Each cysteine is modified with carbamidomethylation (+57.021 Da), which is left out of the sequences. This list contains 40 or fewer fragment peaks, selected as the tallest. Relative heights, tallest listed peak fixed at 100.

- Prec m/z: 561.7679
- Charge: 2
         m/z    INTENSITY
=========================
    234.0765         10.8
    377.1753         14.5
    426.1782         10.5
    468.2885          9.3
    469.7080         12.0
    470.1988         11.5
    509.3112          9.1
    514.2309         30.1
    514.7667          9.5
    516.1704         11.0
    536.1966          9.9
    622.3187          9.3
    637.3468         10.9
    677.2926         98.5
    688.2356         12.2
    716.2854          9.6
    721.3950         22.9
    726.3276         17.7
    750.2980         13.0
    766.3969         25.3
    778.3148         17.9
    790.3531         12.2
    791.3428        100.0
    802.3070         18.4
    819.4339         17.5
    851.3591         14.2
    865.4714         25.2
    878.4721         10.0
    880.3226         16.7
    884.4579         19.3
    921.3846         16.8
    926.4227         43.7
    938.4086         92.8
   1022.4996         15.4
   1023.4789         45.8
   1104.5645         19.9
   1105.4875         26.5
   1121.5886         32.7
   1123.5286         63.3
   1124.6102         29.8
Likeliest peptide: ALFNYHDSR
Est. probability: 0.99
Also possible: -
Modifications: none | Monoisotopic mass: 1121.5254 Da | Precursor error: -3.7 ppm | Protein: Septin-10 (Septin10, Q8C650) | Location: 136-144 | Species: Mus musculus | Measured neutral mass: 1121.521 Da | Stretches of unproven order: A1-L2, D7-R9
Fragment ions:
377.18  y3
469.71  y7++
514.23  y4
677.29  y5
791.34  y6
921.38  y7-NH3
938.41  y7

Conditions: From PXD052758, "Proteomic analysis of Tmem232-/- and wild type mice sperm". Organism of origin: Mus musculus. Experimental condition: material: sperm from caudal epididymis; time: 8 weeks old; multiplexed genotypes: Tmem232 knockout and wild type. Digestion of the proteins employed trypsin. Recorded on timsTOF Pro. The peak lists were processed by MaxQuant, which moves fragments of known charge to their 1+ m/z.